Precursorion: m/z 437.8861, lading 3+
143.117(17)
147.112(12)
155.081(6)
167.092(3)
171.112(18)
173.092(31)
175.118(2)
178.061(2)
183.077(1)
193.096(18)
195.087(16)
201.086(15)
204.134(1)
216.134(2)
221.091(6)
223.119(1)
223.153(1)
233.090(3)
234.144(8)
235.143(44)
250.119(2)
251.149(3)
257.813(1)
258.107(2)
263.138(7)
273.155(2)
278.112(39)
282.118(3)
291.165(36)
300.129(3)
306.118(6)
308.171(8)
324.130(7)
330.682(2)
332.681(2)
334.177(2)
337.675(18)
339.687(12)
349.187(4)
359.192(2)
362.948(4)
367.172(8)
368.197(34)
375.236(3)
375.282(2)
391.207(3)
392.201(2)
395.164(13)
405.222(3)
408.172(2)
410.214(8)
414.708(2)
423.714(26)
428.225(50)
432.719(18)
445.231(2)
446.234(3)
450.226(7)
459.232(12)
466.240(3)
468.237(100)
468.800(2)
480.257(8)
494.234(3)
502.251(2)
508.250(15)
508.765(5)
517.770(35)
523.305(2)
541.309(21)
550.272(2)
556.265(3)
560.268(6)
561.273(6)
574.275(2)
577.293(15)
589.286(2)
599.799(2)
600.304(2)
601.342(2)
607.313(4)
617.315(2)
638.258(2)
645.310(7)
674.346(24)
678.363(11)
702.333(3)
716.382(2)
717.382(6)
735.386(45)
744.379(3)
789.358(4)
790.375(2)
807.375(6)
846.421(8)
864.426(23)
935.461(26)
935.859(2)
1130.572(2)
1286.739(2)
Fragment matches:
internal VA-CO 143.12
y1 147.11
internal GH-CO 167.09
internal VA 171.11
internal AE-CO 173.09
internal AE-H2O 183.08
internal GY-CO 193.10
internal GH 195.09
internal AE 201.09
y2-H2O 216.13
internal GY 221.09
internal HI-CO 223.15
y2 234.14
internal YV-CO 235.14
a3 250.12
internal HI 251.15
internal AEG 258.11
internal YV 263.14
y3-H2O 273.16
b3 278.11
internal HGS 282.12
y3 291.17
internal EGH-H2O 306.12
internal GHI 308.17
internal EGH 324.13
y6-H2O++ 330.68
internal YVA 334.18
y6++ 339.69
y7-H2O++ 359.19
y7++ 368.20
internal AEGH 395.16
y4-H2O 410.21
y8-H2O++ 423.71
y4 428.23
y8++ 432.72
internal GHIH 445.23
y9-H2O++ 459.23
y9++ 468.24
y10-H2O++ 508.77
y10++ 517.77
y5 541.31
y6 678.36
y7-H2O 717.38
y7 735.39
y8-H2O 846.42
y8 864.43
y9 935.46
ID: GGYVAEGHIHGSK
Estimated confidence: confident, 99%
PTMs: none; Monoisotopic mass: 1310.6367 Da; Explained intensity: 78%; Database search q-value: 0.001; Neutral mass: 1310.636 Da; Residues the ladder does not order: G1-Y3

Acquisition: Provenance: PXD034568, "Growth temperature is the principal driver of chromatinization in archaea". Digestion enzyme: trypsin. Data were collected with HCD fragmentation on Q Exactive.